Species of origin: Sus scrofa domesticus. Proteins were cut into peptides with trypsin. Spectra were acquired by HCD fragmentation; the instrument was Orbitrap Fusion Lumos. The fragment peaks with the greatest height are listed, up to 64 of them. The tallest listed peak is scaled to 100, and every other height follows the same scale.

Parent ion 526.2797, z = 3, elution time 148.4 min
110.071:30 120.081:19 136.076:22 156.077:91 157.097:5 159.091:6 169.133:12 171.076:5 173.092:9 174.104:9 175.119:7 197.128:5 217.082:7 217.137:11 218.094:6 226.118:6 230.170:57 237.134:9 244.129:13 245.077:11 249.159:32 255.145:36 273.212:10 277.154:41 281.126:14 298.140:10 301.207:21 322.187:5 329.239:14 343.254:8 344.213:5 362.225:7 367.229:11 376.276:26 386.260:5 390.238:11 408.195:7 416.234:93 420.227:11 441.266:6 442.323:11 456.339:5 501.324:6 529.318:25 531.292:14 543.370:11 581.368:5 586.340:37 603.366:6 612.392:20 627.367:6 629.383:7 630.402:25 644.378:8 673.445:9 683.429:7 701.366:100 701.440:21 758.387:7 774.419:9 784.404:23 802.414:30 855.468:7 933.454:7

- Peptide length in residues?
  The peptide has 12 residues.

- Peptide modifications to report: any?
  Yes, it carries a TMT 6/10/11-plex tag on the N-terminus.

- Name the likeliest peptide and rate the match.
  (tmt)-ADIGDTMIYLVH - 0.99

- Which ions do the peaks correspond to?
  immonium H 110.07; immonium Y 136.08; y1 156.08; int. DT 217.08; cleaved tag 230.17; y2-H2O 237.13; int. IY-CO 249.16; y2 255.15; a1 273.21; int. IY 277.15; b1 301.21; int. IYL 390.24; int. MIY 408.20; b2 416.23; a3 501.32; b3 529.32; y4 531.29; b4 586.34; y5 644.38; b5 701.37; a6 774.42; b6-H2O 784.40; b6 802.41; b7 933.45

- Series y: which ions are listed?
  y1, y2, y4 and y5.

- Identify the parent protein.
  Leucine--tRNA ligase, cytoplasmic (A0A8D1M3I6), residues 1204 to 1215 (other genes whose proteins hold it: 66).

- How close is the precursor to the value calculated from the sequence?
  The expected m/z is 526.2796, making the error +0.2 ppm.